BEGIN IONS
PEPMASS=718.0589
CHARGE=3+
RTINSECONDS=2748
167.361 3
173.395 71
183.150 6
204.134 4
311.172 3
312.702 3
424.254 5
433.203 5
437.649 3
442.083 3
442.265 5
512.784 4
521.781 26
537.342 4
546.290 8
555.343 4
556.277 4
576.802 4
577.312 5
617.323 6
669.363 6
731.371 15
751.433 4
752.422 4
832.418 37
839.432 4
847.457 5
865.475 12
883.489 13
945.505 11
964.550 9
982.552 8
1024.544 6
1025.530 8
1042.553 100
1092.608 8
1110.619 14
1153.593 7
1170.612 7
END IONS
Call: GLGTILDVGGVQPLTNALNDGK
Certainty: 99%
Modified residues: none
Formula: C93H158N26O32
Error: +0.6 ppm
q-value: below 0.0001
From protein: D-alanyl-D-alanine carboxypeptidase (FEAC_08450, A0A0D8FWD0)
Residues: 296-317
Species: Ferrimicrobium acidiphilum
Order taken from the database: G1-I5, D7-G10, N19-D20, G21-K22
Interpreted peaks:
mz,ion
204.134,y2
311.172,b4-H2O
424.254,b5-H2O
433.203,y4
442.265,b5
512.784,y10-H2O++
521.781,y10++
537.342,b6-H2O
546.290,y5
555.343,b6
576.802,y11-H2O++
617.323,y6
731.371,y7
751.433,b8-H2O
832.418,y8
847.457,y17-NH3++
865.475,b10-H2O
883.489,b10
945.505,y9
964.550,b11-H2O
982.552,b11
1024.544,y10-H2O
1025.530,y10-NH3
1042.553,y10
1092.608,b12-H2O
1110.619,b12
1153.593,y11-NH3
1170.612,y11

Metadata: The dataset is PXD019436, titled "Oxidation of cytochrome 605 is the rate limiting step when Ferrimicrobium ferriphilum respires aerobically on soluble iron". Source species: Ferrimicrobium acidiphilum DSM 19497. Conditions of this sample: run type: fraction series; strain: DSM 19497; material: cells; fraction: basic reverse phase fraction 02. Digested with trypsin. The mass spectrometer used was Orbitrap Fusion, with HCD as the fragmentation method.